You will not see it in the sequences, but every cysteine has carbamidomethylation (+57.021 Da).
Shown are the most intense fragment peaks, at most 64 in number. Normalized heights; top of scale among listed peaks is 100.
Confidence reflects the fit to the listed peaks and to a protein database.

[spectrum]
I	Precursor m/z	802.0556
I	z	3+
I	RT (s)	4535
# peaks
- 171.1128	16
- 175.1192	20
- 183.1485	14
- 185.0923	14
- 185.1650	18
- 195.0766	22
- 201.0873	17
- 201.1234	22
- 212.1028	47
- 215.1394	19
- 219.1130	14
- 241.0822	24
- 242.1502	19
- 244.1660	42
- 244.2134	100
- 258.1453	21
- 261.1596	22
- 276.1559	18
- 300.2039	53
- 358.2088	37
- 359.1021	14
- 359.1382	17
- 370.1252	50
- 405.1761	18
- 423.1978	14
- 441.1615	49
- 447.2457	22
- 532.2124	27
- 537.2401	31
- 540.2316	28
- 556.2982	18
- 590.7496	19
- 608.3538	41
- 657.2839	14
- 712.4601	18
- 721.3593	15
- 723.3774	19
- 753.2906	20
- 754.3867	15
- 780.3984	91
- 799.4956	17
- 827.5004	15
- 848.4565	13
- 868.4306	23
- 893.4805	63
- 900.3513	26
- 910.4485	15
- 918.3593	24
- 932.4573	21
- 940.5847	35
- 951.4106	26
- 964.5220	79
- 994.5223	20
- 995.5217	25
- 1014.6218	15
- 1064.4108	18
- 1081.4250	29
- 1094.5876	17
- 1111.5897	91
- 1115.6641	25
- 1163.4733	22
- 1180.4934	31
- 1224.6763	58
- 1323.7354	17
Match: NPTTNECTYVLFAIGDHINPK [95%] / PNTTNECTYVLFAIGDHINPK [5%]
The order of two neighbouring residues is in doubt.
PTMs: only the fixed ones
Molecular formula: C106H162N28O34S
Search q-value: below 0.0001
Protein: Uncharacterized protein (EHI_015420, B1N399)
Neutral mass: 2403.145 Da
Interpreted peaks for the first candidate: [(171.1128, "int IG"), (195.0766, "b2-NH3"), (212.1028, "b2"), (219.1130, "int FA"), (242.1502, "int AIG"), (244.1660, "y2"), (261.1596, "int LF"), (358.2088, "y3"), (423.1978, "int IGDH"), (447.2457, "y8^2+"), (556.2982, "y10^2+"), (608.3538, "y5"), (657.2839, "b6"), (723.3774, "y6"), (780.3984, "y7"), (893.4805, "y8"), (900.3513, "b8-H2O"), (918.3593, "b8"), (964.5220, "y9"), (1081.4250, "b9"), (1111.5897, "y10"), (1163.4733, "b10-NH3"), (1180.4934, "b10"), (1224.6763, "y11"), (1323.7354, "y12")]

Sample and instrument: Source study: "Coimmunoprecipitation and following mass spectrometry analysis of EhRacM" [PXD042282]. Organism: Entamoeba histolytica HM-1:IMSS. Conditions of this sample: strain: HM-1:IMSS; material: trophozoites; genotype: HA-EhRacM overexpression; treatment: DSP crosslinking; medium: BIS medium; extract: anti-HA co-immunoprecipitation eluate. Protease: trypsin. Spectra were acquired on Orbitrap Fusion Lumos.